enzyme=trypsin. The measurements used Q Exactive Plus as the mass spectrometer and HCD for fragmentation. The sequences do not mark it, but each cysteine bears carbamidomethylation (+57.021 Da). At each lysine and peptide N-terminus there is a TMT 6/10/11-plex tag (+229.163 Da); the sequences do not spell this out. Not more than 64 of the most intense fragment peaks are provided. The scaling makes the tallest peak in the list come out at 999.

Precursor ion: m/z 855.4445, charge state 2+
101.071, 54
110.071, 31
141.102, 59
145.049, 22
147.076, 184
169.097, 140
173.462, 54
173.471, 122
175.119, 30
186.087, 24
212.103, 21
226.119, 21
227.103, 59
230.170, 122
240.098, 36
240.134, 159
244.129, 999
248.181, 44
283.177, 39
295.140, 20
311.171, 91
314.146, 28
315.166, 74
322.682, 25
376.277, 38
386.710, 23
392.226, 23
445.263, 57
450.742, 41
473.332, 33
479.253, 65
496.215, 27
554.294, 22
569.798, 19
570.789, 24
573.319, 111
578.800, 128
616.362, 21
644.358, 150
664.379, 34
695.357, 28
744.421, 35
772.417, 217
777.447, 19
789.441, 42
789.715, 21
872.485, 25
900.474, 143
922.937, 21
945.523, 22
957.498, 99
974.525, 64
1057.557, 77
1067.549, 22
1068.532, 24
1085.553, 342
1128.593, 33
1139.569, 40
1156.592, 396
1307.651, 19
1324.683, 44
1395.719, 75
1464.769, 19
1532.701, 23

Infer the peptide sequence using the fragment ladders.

Precursor at m/z 855.4445 and 2+, hence neutral mass 1708.874 Da.

y series, read from the C-terminus, starting from water plus a proton (19.018):
y1 147.076: +128.058 = Q
y2 244.129: +97.053 = P
y3 315.166: +71.037 = A
y? 554.294: +239.128 = an unread stretch
Taking the last y ion from MH+ leaves 1155.59 = an unread stretch

The b ions, taken from the N-terminus, build up from a proton (1.007):
b2 445.263: +444.256 = tentatively N + T, or Q + S, after taking off the terminal +229.16, order unknown
b3 573.319: +128.056 = Q
b4 644.358: +71.039 = A
b5 772.417: +128.059 = Q
b6 900.474: +128.057 = Q
b7 957.498: +57.024 = G
b8 1085.553: +128.055 = Q
b9 1156.592: +71.039 = A
b11 1324.683: +168.091 = tentatively A + P, order unknown
b12 1395.719: +71.036 = A
End of the b ladder to MH+ - H2O: 296.15 = an unread stretch

Together the steps give <444.256>QAQQGQA<168.091>AAPQ, with each open stretch written as its mass.

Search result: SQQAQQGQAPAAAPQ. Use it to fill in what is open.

444.256 Da is (tmt)-SQ, whose residues add up to 444.254.
168.091 Da is PA, whose residues add up to 168.090.
The peptide's calculated mass is 1708.870 Da.

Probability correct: 99%
Peak annotations: 101.071 -> immonium Q, 141.102 -> int. AP-CO, 147.076 -> y1, 169.097 -> int. AP, 186.087 -> int. QG, 226.119 -> y2-H2O, 227.103 -> y2-NH3, 230.170 -> tag ion, 240.134 -> int. APA, 244.129 -> y2, 311.171 -> int. APAA, 314.146 -> int. QQG, 315.166 -> y3, 445.263 -> b2, 554.294 -> y6, 573.319 -> b3, 616.362 -> a4, 644.358 -> b4, 744.421 -> a5, 772.417 -> b5, 872.485 -> a6, 900.474 -> b6, 957.498 -> b7, 1057.557 -> a8, 1067.549 -> b8-H2O, 1068.532 -> b8-NH3, 1085.553 -> b8, 1128.593 -> a9, 1139.569 -> b9-NH3, 1156.592 -> b9, 1307.651 -> b11-NH3, 1324.683 -> b11, 1395.719 -> b12